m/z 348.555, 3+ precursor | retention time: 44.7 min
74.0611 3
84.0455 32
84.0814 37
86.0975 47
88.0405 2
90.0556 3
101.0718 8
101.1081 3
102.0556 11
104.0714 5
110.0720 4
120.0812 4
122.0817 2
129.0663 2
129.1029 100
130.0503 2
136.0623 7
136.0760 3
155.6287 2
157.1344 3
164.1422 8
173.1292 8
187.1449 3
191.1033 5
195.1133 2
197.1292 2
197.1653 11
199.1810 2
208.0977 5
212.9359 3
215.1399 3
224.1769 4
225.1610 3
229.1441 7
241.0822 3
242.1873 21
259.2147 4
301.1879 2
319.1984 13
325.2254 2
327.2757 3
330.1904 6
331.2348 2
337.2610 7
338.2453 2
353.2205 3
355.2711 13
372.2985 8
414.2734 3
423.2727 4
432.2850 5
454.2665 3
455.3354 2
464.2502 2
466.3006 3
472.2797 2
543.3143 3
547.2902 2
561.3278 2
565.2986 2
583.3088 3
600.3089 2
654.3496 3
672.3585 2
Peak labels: imm(L/I) at 86.0975 | imm(K-NH3) at 84.0814 | imm(E-H2O) at 84.0455 | b2 at 242.1873 | b3 at 355.2711 | y3 at 319.1984 | imm(E) at 102.0556 | imm(Q) at 101.0718 | b3-H2O at 337.2610 | y4 at 432.2850 | y2 at 191.1033 | b2-H2O at 224.1769 | y5-H2O at 543.3143 | y1 at 90.0556 | b4-NH3 at 466.3006 | b2-NH3 at 225.1610 | imm(T) at 74.0611 | a1 at 101.1081 | a3 at 327.2757 | y4-H2O at 414.2734 | b3-NH3 at 338.2453 | y3-H2O at 301.1879 | y6-NH3 at 672.3585 | y5 at 561.3278 | int(ELKT) at 472.2797
Sequences that fit: {"KLIQELKTA": "99%"}
Molecular formula: C47H86N12O14 | Calculated monoisotopic mass: 1042.6386 Da | Backbone bonds with an ion: 7 of 8 | Protein's organism: Homo sapiens | Order not fixed by the main ion series: K1-L2

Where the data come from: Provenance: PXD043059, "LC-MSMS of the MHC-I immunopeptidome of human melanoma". The biological material was derived from Homo sapiens. Sample conditions: extract: MHC class I immunoprecipitated peptides. Which protease was used? None; the peptides were measured undigested. What were the spectra measured on? orbitrap.